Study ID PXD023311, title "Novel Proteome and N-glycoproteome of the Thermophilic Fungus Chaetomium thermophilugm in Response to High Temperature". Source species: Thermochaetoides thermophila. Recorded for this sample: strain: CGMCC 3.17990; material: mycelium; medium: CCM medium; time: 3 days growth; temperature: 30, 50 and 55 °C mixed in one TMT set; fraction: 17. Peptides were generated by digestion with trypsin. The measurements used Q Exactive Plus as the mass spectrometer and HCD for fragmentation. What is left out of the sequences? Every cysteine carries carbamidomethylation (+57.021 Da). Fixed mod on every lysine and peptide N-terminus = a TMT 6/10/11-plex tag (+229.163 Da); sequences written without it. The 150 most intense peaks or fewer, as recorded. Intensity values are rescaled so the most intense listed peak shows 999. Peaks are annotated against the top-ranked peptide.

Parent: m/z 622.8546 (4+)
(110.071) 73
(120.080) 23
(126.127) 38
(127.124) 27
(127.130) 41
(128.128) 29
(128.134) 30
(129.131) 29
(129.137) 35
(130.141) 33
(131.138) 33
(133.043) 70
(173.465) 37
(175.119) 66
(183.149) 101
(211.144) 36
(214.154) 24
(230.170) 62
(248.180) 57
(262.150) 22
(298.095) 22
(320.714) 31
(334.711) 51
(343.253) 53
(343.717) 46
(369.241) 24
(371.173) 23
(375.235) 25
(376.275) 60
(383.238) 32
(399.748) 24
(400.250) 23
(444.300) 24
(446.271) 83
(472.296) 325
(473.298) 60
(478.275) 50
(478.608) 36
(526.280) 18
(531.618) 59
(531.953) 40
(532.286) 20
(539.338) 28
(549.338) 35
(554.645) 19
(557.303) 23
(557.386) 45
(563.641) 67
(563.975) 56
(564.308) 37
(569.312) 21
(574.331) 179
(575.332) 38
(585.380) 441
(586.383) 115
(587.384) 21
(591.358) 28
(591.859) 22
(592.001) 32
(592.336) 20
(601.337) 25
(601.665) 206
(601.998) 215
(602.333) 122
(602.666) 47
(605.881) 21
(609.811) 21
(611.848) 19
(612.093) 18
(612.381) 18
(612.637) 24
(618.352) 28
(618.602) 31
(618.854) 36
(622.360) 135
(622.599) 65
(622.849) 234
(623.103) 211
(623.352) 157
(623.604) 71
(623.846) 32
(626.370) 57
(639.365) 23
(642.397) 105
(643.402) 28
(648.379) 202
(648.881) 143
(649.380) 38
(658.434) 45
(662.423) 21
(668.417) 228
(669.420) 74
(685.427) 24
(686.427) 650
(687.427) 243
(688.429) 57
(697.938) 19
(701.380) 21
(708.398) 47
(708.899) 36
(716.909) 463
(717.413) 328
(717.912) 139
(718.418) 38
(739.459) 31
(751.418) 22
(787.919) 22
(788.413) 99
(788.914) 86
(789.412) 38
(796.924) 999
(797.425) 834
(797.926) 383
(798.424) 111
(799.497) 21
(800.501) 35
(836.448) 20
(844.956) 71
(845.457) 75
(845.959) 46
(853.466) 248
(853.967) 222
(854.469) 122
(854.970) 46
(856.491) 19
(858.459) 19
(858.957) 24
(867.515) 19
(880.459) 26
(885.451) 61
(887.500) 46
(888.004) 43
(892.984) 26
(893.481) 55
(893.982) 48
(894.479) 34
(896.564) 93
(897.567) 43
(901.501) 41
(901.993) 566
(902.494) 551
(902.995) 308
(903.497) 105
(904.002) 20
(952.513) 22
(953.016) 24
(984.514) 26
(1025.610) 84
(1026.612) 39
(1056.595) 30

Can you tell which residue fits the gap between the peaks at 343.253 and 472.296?
Gap: 129.043 | Match: glutamate (E) | Residue mass: 129.043

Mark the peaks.
175.119 = y1 | 262.150 = y2 | 375.235 = y3 | 446.271 = y4 | 574.331 = y5 | 800.501 = y7 | 1025.610 = y9 | 591.358 = y10^2 | 648.379 = y11^2 | 716.909 = y12^2 | 478.275 = y12^3 | 796.924 = y13^2 | 531.618 = y13^3 | 853.466 = y14^2 | 569.312 = y14^3 | 901.993 = y15^2 | 601.665 = y15^3 | 952.513 = y16^2 | 343.253 = b1 | 472.296 = b2 | 585.380 = b3 | 686.427 = b4 | 896.564 = b6 | 1056.595 = b7 | 844.956 = b12^2 | 563.641 = b12^3 | 901.501 = b13^2 | 601.337 = b13^3 | 557.303 = y5-NH3 | 708.398 = y12-NH3^2 | 787.919 = y13-H2O^2 | 788.413 = y13-NH3^2 | 893.481 = y15-NH3^2 | 668.417 = b4-H2O | 836.448 = b12-NH3^2 | 892.984 = b13-NH3^2 | 444.300 = a2 | 557.386 = a3 | 658.434 = a4 | 618.352 = precursor-H2O^4 | 618.602 = precursor-NH3^4 | 183.149 = int. PI-CO | 211.144 = int. PI | 298.095 = int. CH | 371.173 = int. PIC | 110.071 = imm. H | 133.043 = imm. C(cam) | 230.170 = cleaved tag | 126.127 = reporter | 127.124 = reporter | 127.130 = reporter | 128.128 = reporter | 128.134 = reporter | 129.131 = reporter | 129.137 = reporter | 130.141 = reporter | 131.138 = reporter | 473.298 = b2+i | 478.608 = y12^3+i | 531.953 = y13^3+i | 532.286 = y13^3+2i | 563.975 = b12^3+i | 564.308 = b12^3+2i | 575.332 = y5+i | 586.383 = b3+i | 587.384 = b3+2i | 591.859 = y10^2+i | 601.998 = y15^3+i | 602.333 = y15^3+2i | 602.666 = y15^3+3i | 618.854 = precursor-NH3^4+i | 648.881 = y11^2+i | 649.380 = y11^2+2i | 669.420 = b4-H2O+i | 687.427 = b4+i | 688.429 = b4+2i | 708.899 = y12-NH3^2+i | 717.413 = y12^2+i | 717.912 = y12^2+2i | 718.418 = y12^2+3i | 788.914 = y13-NH3^2+i | 789.412 = y13-NH3^2+2i | 797.425 = y13^2+i | 797.926 = y13^2+2i | 798.424 = y13^2+3i | 845.457 = b12^2+i | 845.959 = b12^2+2i | 853.967 = y14^2+i | 854.469 = y14^2+2i | 854.970 = y14^2+3i | 893.982 = y15-NH3^2+i | 894.479 = y15-NH3^2+2i | 897.567 = b6+i | 902.494 = y15^2+i | 902.995 = y15^2+2i | 903.497 = y15^2+3i | 953.016 = y16^2+i | 1026.612 = y9+i

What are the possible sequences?
LELTPICHNRPQIIQALSR, firm